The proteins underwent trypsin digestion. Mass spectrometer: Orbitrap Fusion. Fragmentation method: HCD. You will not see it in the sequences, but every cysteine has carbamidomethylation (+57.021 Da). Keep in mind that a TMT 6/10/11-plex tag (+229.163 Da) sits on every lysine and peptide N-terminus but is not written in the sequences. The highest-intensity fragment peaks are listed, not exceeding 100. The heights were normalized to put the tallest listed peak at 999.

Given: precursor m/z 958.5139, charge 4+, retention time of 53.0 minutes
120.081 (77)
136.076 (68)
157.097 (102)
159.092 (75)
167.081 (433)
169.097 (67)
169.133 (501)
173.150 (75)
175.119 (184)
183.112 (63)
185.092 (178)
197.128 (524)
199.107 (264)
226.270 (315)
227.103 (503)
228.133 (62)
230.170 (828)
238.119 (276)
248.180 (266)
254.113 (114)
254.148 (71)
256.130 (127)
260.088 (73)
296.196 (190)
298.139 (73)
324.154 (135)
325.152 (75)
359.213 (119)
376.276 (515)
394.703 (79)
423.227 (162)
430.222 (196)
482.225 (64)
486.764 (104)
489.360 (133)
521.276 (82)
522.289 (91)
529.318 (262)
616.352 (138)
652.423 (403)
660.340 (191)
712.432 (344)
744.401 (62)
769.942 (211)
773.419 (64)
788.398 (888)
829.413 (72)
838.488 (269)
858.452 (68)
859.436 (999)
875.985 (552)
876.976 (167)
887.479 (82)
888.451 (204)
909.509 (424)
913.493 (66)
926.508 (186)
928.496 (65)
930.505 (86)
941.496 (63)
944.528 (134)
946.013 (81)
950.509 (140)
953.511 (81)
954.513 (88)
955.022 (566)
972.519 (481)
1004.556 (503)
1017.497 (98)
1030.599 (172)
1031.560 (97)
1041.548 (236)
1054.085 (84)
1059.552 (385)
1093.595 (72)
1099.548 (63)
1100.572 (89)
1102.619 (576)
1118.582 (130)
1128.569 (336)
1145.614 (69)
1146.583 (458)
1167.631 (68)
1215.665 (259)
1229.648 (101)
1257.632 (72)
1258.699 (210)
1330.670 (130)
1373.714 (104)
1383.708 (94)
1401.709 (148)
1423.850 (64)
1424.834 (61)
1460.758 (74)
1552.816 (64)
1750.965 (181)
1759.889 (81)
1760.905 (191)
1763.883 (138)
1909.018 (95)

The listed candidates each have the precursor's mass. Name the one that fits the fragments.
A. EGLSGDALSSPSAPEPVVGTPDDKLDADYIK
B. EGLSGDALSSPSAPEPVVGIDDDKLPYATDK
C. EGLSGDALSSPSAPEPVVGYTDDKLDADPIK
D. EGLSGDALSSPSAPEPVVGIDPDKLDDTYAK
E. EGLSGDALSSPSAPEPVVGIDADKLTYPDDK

Best fit: A
How many b and y ions does each candidate match? 27 for A, 18 for B, 19 for C, 19 for D and 18 for E.

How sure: 0.90
Fragment annotation: b_7 at 859.436, b_6 at 788.398, intact tag at 230.170, y_16^2 at 1102.619, y_13^2 at 955.022, y_11^2 at 875.985, internal-PV at 197.128, y_1 at 376.276, internal-PE at 227.103, y_14^2 at 1004.556, internal-PV-28 at 169.133, b_8 at 972.519, b_10 at 1146.583, internal-SP-18 at 167.081, y_3 at 652.423, b_9 at 1059.552, y_8^2 at 712.432, b_10-18 at 1128.569, internal-PSA-18 at 238.119, y_5 at 838.488, internal-TP at 199.107, b_3 at 529.318, y_18^2 at 1215.665, b_9-18 at 1041.548, y_9^2 at 769.942, internal-PVV at 296.196, y_12^2 at 926.508, y_11 at 1750.965, internal-SP at 185.092, internal-PEPV at 423.227, b_13 at 1401.709, b_4 at 616.352, internal-PEP at 324.154, a_8 at 944.528, y_2 at 489.360, a_10 at 1118.582, b_12 at 1330.670, internal-PSA at 256.130, b_1 at 359.213, a_13 at 1373.714, internal-VG at 157.097, a_9 at 1031.560, y_13 at 1909.018, internal-PEPVV at 522.289, b_8-18 at 954.513, y_15^2 at 1054.085, y_13-18^2 at 946.013, y_6 at 953.511, internal-SGD at 260.088, internal-APE at 298.139, Imm-Y at 136.076, internal-AP at 169.097, internal-PSAPE at 482.225, y_8 at 1423.850